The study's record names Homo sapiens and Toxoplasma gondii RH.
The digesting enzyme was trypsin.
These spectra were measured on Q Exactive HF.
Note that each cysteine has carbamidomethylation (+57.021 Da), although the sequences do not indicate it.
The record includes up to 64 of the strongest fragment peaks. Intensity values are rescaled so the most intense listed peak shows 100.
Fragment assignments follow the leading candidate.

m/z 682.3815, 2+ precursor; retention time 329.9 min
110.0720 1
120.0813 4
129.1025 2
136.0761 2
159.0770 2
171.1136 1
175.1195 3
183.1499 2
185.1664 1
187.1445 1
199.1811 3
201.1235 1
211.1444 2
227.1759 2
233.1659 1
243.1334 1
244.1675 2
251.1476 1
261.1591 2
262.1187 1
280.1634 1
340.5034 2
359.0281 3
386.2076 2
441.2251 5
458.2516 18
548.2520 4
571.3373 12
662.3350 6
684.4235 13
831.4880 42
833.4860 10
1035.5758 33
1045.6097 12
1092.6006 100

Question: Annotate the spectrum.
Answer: y1+ +R = 175.1195; y3+ +PW = 458.2516; y4+ +L = 571.3373; y5+ +L = 684.4235; y6+ +F = 831.4880; y8+ +GF = 1035.5758; y9+ +G = 1092.6006; b2+ +TG = 159.0770; b5+ +LGG = 386.2076; y3-NH3+ = 441.2251; b7-H2O+ = 662.3350; a3+ = 244.1675; internal GL = 171.1136; internal LP-CO = 183.1499; internal LL-CO = 199.1811; internal LP = 211.1444; internal LL = 227.1759; internal FL-CO = 233.1659; internal FL = 261.1591; internal GGF = 262.1187; immonium F = 120.0813

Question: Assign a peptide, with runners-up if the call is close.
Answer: TGLGGFFLLPWR, probability 0.99

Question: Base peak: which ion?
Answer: The m/z 1092.6006 peak is y9+, meaning the last 9 residues (GGFFLLPWR), charge 1+.